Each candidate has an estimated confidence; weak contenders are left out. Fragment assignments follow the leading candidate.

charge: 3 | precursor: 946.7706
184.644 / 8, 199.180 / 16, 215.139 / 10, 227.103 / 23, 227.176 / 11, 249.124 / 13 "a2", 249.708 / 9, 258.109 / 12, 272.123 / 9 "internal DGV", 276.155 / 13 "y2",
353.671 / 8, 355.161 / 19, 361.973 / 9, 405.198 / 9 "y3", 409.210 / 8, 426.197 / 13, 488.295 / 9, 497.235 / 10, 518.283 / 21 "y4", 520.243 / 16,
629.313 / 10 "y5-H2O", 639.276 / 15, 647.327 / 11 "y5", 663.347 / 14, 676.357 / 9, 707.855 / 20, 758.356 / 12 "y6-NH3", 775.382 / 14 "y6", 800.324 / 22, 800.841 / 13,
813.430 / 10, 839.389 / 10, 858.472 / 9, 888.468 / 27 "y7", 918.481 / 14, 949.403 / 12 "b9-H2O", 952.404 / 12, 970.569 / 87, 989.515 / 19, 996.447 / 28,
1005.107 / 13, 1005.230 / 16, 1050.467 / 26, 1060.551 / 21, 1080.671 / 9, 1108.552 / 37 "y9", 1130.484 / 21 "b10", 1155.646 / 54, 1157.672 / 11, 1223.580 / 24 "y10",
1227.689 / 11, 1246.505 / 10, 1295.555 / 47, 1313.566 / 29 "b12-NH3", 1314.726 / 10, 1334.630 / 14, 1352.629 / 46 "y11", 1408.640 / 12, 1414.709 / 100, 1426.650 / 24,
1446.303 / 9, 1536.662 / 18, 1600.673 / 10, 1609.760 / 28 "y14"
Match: FEDGVFTGNYVTGVEDGYIQELEEK
P(correct): 90%
Mods: none | Formula: C127H184N28O46 | Bond coverage: 11 of 24 | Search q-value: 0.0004 | Order not shown by the fragments: F1-Y10, T12-V14, G17-Y18, E24-K25

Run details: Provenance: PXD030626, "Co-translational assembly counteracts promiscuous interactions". The sample derives from Saccharomyces cerevisiae. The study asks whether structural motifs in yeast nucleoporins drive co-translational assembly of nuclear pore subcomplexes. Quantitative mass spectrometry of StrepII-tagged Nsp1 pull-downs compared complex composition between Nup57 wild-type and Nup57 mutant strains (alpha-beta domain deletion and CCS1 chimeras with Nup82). Sample details: material: affinity pull-down eluate. Cleaved with trypsin. Acquisition was done on Orbitrap Fusion Lumos. Charge deconvolution was applied to those fragments whose charge was readable.